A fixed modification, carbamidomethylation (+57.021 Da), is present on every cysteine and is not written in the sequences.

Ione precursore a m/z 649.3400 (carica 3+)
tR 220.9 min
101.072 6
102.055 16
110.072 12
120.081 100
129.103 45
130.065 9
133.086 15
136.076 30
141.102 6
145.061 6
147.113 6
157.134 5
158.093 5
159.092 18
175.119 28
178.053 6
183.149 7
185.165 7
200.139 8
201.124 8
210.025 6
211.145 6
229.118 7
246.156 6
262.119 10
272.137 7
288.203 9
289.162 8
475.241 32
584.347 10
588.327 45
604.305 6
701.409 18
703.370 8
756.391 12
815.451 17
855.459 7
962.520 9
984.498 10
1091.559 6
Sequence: DGN[+0.9840]GKLGLVEFNILWNR - 99%
Modified residues: deamidation on N3; Precursor mass error: -3.9 ppm; Share of listed intensity explained: 64%; Protein match: Calpain-1 catalytic subunit (CAPN1, P07384); Precursor neutral mass: 1944.998 Da; Residues whose order the peaks leave open: D1-L8
Fragment annotation: 175.119 y1; 289.162 y2; 475.241 y3; 588.327 y4; 701.409 y5; 815.451 y6; 962.520 y7; 1091.559 y8; 756.391 b8; 855.459 b9; 984.498 b10; 158.093 y1-NH3; 272.137 y2-NH3; 145.061 a2; 201.124 int(VE-CO); 229.118 int(VE); 262.119 int(FN); 102.055 E immonium; 120.081 F immonium; 159.092 W immonium

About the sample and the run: The sample was taken from Homo sapiens. Sample details: material: peripheral blood mononuclear cells; treatment: inflammatory stimulation; extract: cytoplasmic protein fraction; method: Q Exactive, shotgun LC-MS/MS. Enzyme: trypsin. The peptide ions were fragmented by HCD.